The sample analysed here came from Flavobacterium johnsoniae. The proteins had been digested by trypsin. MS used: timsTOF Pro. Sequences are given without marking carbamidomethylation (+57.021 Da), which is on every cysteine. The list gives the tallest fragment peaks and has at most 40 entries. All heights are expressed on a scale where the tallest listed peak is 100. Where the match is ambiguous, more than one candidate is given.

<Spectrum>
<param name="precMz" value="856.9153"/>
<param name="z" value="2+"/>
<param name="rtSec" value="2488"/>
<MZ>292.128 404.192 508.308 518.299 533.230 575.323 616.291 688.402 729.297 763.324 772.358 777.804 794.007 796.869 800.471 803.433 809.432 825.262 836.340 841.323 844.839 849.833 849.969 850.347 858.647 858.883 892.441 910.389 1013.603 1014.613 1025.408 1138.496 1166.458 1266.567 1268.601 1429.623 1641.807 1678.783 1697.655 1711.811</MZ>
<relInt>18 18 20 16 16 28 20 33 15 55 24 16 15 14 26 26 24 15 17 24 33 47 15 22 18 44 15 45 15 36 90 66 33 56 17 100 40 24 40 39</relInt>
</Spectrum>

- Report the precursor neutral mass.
  1711.816 Da, which is the difference m/z − 1.00728 multiplied by 2.

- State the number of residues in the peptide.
  The peptide is 14 residues long.

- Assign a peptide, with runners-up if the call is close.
  GIIYQIDFETEDNR
Estimated confidence: very strong, 99%
Alternative assignments: none found

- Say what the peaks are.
    292.13 int. YQ
  404.19 y3
  518.30 int. IIYQ
  533.23 y4
  575.32 b5
  688.40 b6
  763.32 y6
  803.43 b7
  910.39 y7
  1025.41 y8
  1138.50 y9
  1266.57 y10
  1429.62 y11

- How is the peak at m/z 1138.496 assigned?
  The peak at m/z 1138.496 comes from y9, that is, the last 9 residues (IDFETEDNR), charge 1+.

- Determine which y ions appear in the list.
  y3, y4, y6, y7, y8, y9, y10 and y11.